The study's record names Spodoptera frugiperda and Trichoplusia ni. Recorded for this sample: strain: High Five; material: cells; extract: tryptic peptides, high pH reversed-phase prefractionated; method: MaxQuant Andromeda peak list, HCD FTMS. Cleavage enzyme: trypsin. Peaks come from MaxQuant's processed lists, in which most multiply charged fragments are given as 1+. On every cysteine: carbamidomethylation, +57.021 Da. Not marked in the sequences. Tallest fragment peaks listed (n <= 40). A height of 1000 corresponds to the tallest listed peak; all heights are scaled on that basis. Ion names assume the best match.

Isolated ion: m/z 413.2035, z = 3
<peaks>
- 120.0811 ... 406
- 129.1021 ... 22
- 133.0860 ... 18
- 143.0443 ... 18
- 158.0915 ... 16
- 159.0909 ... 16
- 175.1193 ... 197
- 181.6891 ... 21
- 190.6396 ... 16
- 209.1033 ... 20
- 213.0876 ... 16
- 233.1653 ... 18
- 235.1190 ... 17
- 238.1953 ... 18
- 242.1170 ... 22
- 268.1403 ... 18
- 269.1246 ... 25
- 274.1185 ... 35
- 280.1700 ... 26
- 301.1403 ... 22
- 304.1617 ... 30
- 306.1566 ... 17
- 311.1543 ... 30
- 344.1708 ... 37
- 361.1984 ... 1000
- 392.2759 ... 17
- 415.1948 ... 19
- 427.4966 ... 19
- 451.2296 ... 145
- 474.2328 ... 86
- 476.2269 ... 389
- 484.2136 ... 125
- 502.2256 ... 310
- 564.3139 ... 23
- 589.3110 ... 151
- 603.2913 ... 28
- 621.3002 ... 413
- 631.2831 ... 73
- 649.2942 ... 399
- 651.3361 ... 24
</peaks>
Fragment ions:
y1 +R: 175.1193
y2 +W: 361.1984
y3 +D: 476.2269
y4 +L: 589.3110
b3 +ERE: 415.1948
b4 +S: 502.2256
b5 +F: 649.2942
y1-NH3: 158.0915
y2-NH3: 344.1708
b2-H2O: 268.1403
b2-NH3: 269.1246
b4-H2O: 484.2136
b5-H2O: 631.2831
a4: 474.2328
a5: 621.3002
immonium F: 120.0811
immonium W: 159.0909
Rank 1: ERESFLDWR (confident, 99%)
Chemical formula: C55H80N16O17
Error: -0.1 ppm
Intensity explained: 86%
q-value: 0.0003
Precursor neutral mass: 1236.589 Da